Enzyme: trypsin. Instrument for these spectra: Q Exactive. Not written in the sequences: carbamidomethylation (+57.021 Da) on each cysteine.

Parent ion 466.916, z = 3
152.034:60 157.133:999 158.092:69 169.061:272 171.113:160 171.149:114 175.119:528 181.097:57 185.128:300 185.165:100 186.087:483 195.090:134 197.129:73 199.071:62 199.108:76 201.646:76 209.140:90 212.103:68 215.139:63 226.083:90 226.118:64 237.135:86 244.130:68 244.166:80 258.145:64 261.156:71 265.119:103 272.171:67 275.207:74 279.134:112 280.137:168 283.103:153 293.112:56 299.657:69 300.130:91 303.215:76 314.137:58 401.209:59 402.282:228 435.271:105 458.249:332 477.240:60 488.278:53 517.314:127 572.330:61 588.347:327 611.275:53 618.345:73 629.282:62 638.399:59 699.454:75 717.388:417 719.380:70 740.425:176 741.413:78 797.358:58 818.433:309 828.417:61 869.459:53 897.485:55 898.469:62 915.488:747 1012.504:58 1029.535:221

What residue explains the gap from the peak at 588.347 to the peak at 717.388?
Between the peaks lies a gap of 129.041, matching glutamate (E), for which the residue mass is 129.043.

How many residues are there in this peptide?
The peptide has 13 residues.

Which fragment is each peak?
157.133 (a2) | 915.488 (y8) | 175.119 (y1) | 186.087 (internal GQ) | 717.388 (y6) | 458.249 (y8^2+) | 588.347 (y5) | 818.433 (y7) | 185.128 (b2) | 402.282 (y3) | 1029.535 (y9) | 171.113 (internal LG) | 517.314 (y4) | 300.130 (internal GQN) | 201.646 (y3^2+) | 199.108 (internal PT) | 303.215 (y2) | 158.092 (y1-NH3) | 212.103 (internal NP) | 898.469 (y8-NH3) | 401.209 (y7-NH3^2+) | 1012.504 (y9-NH3) | 181.097 (internal PT-H2O) | 897.485 (y8-H2O)

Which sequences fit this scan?
ALGQNPTEADVKR
ID confidence: confident

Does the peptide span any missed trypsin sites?
Missed sites: 1, after K12.

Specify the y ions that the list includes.
y1, y2, y3, y4, y5, y6, y7, y8 and y9.

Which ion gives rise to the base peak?
m/z 157.133 is due to a2, that is, the first 2 residues (AL), charge 1+, minus CO.

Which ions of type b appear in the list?
b2.